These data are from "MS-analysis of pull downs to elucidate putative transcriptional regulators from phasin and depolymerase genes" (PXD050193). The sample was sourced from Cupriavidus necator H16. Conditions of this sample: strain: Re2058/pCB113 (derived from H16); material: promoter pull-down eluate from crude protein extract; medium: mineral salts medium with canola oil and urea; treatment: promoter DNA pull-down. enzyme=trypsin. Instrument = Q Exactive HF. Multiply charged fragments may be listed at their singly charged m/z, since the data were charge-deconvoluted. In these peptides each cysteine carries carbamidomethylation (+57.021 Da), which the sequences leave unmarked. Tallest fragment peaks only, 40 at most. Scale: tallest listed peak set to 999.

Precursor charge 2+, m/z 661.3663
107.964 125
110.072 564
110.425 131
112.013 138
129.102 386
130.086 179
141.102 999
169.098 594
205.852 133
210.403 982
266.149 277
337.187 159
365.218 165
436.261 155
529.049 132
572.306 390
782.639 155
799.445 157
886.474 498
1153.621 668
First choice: APPAVSGAVPASAAR
Probability correct: 0.90
Modifications: none; Mass error: +2.3 ppm; Matched intensity: 58%; Backbone bonds with an ion: 6 of 14; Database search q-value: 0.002; Observed mass: 1320.718 Da
Identified fragments:
141.102: a2
1153.621: y13
169.098: b2
886.474: y10
572.306: y6
266.149: b3
365.218: int(PPAV)
337.187: b4
799.445: y9
436.261: b5